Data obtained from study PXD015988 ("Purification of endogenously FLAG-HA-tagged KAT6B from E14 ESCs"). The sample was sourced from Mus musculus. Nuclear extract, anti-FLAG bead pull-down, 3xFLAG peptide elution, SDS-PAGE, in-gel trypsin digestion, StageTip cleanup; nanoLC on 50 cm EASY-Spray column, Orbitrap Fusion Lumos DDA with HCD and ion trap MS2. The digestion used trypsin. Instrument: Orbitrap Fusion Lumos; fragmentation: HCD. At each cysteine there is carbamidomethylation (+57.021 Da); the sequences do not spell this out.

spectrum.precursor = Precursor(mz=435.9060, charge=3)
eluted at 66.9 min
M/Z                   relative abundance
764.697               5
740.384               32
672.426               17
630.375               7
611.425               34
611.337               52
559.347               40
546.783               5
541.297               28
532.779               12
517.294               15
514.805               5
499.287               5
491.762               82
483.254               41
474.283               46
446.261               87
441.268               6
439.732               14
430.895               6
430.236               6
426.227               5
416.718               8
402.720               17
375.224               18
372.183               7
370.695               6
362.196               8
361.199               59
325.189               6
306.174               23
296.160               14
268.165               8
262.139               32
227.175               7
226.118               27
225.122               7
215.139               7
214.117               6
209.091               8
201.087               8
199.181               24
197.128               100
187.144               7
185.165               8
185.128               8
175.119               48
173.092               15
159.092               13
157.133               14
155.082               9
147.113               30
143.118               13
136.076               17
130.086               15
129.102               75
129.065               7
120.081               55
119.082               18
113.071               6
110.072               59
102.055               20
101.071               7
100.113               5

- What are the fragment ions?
  m/z 175.119: y1
m/z 361.199: y2
m/z 474.283: y3
m/z 611.337: y4
m/z 306.174: y4^2
m/z 740.384: y5
m/z 370.695: y5^2
m/z 491.762: y7^2
m/z 541.297: y8^2
m/z 225.122: b2
m/z 416.718: b7^2
m/z 426.227: y6-17^2
m/z 483.254: y7-17^2
m/z 532.779: y8-17^2
m/z 197.128: a2
m/z 430.236: precursor-17^3
m/z 214.117: internal VN
m/z 101.071: imm. Q
m/z 102.055: imm. E
m/z 110.072: imm. H
m/z 159.092: imm. W

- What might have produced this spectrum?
  [Gln->pyro-Glu]-QLVNKEHLWR
Probability: 0.99